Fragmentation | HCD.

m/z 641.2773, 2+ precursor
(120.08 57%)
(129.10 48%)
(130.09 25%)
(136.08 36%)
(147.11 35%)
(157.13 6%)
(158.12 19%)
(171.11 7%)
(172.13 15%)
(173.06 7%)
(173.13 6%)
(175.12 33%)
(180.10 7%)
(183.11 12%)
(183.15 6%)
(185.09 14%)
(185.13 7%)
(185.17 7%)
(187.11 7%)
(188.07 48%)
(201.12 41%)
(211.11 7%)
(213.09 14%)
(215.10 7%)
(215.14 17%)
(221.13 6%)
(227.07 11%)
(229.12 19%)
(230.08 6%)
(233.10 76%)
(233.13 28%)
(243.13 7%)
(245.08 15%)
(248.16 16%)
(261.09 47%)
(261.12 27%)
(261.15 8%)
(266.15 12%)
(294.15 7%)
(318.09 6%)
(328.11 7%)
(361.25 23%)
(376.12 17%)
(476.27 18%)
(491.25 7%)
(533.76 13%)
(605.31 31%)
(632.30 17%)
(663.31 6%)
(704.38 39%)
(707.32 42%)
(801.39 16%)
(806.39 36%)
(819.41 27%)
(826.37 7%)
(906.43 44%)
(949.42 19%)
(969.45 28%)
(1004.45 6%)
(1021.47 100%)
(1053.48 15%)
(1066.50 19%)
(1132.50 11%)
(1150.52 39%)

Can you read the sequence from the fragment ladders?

The neutral mass is 1280.540 Da for the 2+ precursor at m/z 641.2773.

Beginning at water plus a proton (19.018), read the y ions from the C-terminus:
y1 147.11: +128.09 = K
y2 248.16: +101.05 = T
y3 361.25: +113.09 = L/I
y4 476.27: +115.02 = D
y5 605.31: +129.04 = E
y6 704.38: +99.07 = V
y7 819.41: +115.03 = D
y9 1021.47: +202.06 = a gap that fits A + M, or D + S (order open)
y10 1150.52: +129.05 = E
Delta (MH+ - last y): 131.03 = M

b ions: N-terminus first, starting mass one proton (1.007):
b2 261.09: +260.08 = a gap that fits E + M (order open)
b3 376.12: +115.03 = D

The complement of y 819.41 lies 87.02 from b 376.12: S

The assignment is MEDSDVEDLTK, and calculation gives its mass as 1280.544 Da. The mass differences alone cannot distinguish L from I.

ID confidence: very high
Ion assignments:
mz,ion
129.10,y1-H2O
130.09,y1-NH3
147.11,y1
187.11,internal-DV-CO
201.12,internal-VE-CO
211.11,internal-VE-H2O
215.10,internal-DV
215.14,internal-LT
227.07,internal-ED-H2O
229.12,internal-VE
233.10,a2
245.08,internal-ED
248.16,y2
261.09,b2
318.09,internal-DSD
361.25,y3
376.12,b3
476.27,y4
605.31,y5
704.38,y6
819.41,y7
1004.45,y9-NH3
1021.47,y9
1132.50,y10-H2O
1150.52,y10